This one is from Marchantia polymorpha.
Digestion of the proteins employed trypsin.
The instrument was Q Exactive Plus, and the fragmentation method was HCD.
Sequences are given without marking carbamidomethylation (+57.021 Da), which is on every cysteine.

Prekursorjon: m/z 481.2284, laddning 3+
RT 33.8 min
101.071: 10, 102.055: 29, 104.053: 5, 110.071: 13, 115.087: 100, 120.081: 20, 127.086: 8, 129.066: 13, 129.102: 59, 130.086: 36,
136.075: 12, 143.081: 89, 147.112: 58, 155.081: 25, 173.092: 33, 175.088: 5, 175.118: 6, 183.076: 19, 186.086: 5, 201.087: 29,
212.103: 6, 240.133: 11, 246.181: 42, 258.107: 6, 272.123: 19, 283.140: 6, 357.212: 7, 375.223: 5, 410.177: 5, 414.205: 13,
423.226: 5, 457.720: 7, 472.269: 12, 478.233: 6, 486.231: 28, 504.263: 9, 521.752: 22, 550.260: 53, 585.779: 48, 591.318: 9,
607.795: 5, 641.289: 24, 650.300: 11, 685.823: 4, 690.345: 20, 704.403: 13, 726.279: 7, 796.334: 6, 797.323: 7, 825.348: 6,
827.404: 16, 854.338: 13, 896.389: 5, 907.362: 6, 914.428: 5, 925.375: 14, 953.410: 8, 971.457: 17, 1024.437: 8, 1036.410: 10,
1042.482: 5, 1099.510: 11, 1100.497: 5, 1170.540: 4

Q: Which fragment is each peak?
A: 147.112 y1 +K; 246.181 y2 +V; 375.223 y3 +E; 504.263 y4 +E; 690.345 y5 +W; 827.404 y6 +H; 414.205 y6++; 914.428 y7 +S; 457.720 y7++; 971.457 y8 +G; 486.231 y8++; 1042.482 y9 +A; 521.752 y9++; 1099.510 y10 +G; 550.260 y10++; 1170.540 y11 +A; 585.779 y11++; 650.300 y12++ +E; 685.823 y13++ +A; 143.081 b2 +AA; 272.123 b3 +E; 129.102 y1-H2O; 130.086 y1-NH3; 357.212 y3-H2O; 641.289 y12-H2O++; 115.087 a2; 101.071 internal AG-CO; 129.066 internal AG; 173.092 internal AE-CO; 183.076 internal AE-H2O; 186.086 internal GAG; 201.087 internal AE; 258.107 internal EAG; 102.055 Imm-E; 110.071 Imm-H

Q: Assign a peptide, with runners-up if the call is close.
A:
1. AAEAGAGSHWEEVK - 0.99